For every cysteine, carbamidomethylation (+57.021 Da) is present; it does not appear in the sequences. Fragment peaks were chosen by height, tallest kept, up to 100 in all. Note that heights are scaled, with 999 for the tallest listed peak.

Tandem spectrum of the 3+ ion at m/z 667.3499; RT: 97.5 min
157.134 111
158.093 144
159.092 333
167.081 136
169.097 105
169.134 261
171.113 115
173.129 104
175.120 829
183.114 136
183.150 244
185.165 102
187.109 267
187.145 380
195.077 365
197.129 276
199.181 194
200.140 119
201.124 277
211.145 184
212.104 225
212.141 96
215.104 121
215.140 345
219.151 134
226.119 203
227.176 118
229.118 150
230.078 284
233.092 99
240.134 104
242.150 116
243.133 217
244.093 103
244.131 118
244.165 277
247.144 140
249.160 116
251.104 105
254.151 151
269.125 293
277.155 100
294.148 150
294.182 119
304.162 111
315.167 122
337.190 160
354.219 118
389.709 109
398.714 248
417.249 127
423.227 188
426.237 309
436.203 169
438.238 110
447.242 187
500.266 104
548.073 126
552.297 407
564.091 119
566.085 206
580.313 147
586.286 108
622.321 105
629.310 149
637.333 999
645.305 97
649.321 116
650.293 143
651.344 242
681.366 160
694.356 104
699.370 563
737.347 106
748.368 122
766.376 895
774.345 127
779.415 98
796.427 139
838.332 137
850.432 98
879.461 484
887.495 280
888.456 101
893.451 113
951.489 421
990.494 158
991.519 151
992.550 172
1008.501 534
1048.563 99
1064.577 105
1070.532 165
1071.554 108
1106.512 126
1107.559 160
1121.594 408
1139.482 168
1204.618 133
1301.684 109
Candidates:
- GGDIDKLPPVEIEGYLER: 99%
Modifications: none
Chemical formula: C89H142N22O30
Precursor error: +0.8 ppm
Share of listed intensity explained: 53%
Bonds covered: 13 of 17
Precursor neutral mass: 1999.028 Da
Stretches of unproven order: G1-D3, I4-K6
Peak labels: 158.093 -> y1-NH3 | 169.134 -> int. PV-CO | 175.120 -> y1 | 183.150 -> int. LP-CO | 197.129 -> int. PV | 201.124 -> int. DI-CO | 211.145 -> int. LP | 215.140 -> int. EI-CO | 229.118 -> int. DI | 230.078 -> b3 | 243.133 -> int. EI | 244.131 -> int. DK | 249.160 -> int. YL-CO | 277.155 -> int. YL | 294.182 -> int. PPV | 304.162 -> y2 | 389.709 -> b8-H2O++ | 398.714 -> b8++ | 417.249 -> y3 | 423.227 -> int. PPVE | 438.238 -> b9-H2O++ | 447.242 -> b9++ | 552.297 -> b11-H2O++ | 580.313 -> y4 | 586.286 -> b6 | 637.333 -> y5 | 651.344 -> y11++ | 681.366 -> b7-H2O | 699.370 -> b7 | 748.368 -> y6-H2O | 766.376 -> y6 | 796.427 -> b8 | 879.461 -> y7 | 990.494 -> y8-H2O | 992.550 -> b10 | 1008.501 -> y8 | 1107.559 -> y9 | 1121.594 -> b11 | 1204.618 -> y10 | 1301.684 -> y11

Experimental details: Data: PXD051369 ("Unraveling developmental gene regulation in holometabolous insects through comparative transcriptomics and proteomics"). The specimen is from Bombyx mori. Experimental condition: material: whole animal; time: pupa, day 3 post-pupation; stage: pupa. Enzymatic digestion was performed using trypsin. Data were collected with HCD fragmentation on Orbitrap Exploris 480.